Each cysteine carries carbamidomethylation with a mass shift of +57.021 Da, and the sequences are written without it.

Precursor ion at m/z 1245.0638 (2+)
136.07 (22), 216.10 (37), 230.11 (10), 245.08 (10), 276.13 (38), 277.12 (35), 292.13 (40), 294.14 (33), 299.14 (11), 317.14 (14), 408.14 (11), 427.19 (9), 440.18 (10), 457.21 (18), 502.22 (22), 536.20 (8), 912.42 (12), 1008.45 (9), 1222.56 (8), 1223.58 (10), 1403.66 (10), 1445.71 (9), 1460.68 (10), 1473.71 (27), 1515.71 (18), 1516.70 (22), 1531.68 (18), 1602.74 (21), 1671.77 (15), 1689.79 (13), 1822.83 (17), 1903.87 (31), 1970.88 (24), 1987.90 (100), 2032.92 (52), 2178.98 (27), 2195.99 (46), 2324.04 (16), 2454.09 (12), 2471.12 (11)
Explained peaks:
  294.14 y2 +QF
  457.21 y3 +Y
  1515.71 y12
  1987.90 y16
  216.10 b2 +SQ
  317.14 b3 +T
  502.22 b5 +QG
  1473.71 b13
  1602.74 b14 +E
  1689.79 b15 +S
  1903.87 b17 +VD
  2032.92 b18 +E
  2195.99 b19 +Y
  2324.04 b20 +Q
  276.13 y2-H2O
  277.12 y2-NH3
  440.18 y3-NH3
  1970.88 y16-NH3
  299.14 b3-H2O
  427.19 b4-H2O
  1671.77 b15-H2O
  1008.45 b18-NH3^2
  1445.71 a13
  230.11 internal QT
  245.08 internal DE
  292.13 internal YQ
  408.14 internal DEY
  536.20 internal DEYQ
  136.07 Y immonium
Proposed sequence: SQTQGPPDYPRFVESVDEYQF
Match probability: 0.99
Other possibilities: none
Mods: none; Elemental formula: C112H157N27O38; Theoretical neutral mass: 2488.1183 Da; Precursor mass error: -2.1 ppm; Share of listed intensity explained: 82%; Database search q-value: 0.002; Source protein: Large ribosomal subunit protein mL49 (MRPL49, Q13405); Position in protein: 27-47

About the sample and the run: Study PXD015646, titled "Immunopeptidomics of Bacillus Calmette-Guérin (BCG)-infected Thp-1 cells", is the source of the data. Conditions of this sample: organism: Homo sapiens infected with Mycobacterium bovis BCG; strain: THP-1; material: macrophage-like cells (PMA-differentiated); treatment: infection with BCG-GFP; extract: HLA class I-bound peptides (W6/32 immunoprecipitation); fraction: pooled even HPLC fractions. No protease was used to prepare these peptides. The measurements were made on Orbitrap Fusion Lumos.